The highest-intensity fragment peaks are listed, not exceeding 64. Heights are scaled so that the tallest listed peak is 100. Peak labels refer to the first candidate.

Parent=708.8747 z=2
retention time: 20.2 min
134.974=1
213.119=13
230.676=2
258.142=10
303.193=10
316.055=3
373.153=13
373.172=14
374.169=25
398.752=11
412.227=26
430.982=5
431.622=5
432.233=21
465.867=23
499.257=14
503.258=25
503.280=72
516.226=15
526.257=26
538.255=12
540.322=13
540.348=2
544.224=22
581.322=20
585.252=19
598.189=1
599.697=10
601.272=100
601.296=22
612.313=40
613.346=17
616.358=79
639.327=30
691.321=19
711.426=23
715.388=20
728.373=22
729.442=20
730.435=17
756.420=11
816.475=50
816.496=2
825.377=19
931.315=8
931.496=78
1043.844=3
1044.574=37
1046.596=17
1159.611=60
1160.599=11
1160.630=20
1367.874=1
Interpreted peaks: no assignments
Best match: no peptide assigned
Observed mass: 1415.735 Da

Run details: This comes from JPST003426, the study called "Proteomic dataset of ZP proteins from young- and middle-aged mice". The sample is from Mus musculus. Sample conditions: material: zona pellucida from MII oocytes. Protease for the digest: trypsin.